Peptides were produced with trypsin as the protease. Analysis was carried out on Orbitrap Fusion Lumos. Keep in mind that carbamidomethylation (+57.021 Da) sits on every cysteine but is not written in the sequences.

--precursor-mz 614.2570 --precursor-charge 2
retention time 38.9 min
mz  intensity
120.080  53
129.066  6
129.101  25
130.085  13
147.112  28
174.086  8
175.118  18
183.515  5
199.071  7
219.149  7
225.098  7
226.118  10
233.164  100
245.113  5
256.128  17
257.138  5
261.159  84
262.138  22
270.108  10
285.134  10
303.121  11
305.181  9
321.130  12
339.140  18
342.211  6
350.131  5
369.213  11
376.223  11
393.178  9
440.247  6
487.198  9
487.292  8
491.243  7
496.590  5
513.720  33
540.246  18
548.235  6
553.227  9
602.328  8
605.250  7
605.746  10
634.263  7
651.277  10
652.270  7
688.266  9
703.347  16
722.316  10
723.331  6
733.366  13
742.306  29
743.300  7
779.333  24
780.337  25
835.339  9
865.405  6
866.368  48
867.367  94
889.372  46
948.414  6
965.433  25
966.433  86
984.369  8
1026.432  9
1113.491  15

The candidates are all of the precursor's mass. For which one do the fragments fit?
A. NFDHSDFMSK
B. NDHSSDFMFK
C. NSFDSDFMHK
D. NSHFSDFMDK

D

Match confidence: very high
Ion assignments:
imm F: 120.080
y7: 889.372
y8^2+: 513.720
y6: 742.306
y1: 147.112
y1-H2O: 129.101
y2: 262.138
b3: 339.140
y4: 540.246
y1-NH3: 130.085
b3-H2O: 321.130
p-NH3^2+: 605.746
y3: 393.178
y8: 1026.432
b6: 688.266
b7: 835.339
a2: 174.086
p-H2O^2+: 605.250
y9-H2O^2+: 548.235
internal-FSD: 350.131
y2-NH3: 245.113
Likely interfering peptide: LFVSGACDASAK, 2+, precursor 613.30. Ions: b2 261.159, y3 305.181, y5 491.243, y6 651.277, y7 722.316, y8 779.333, y9 866.368, y10 965.433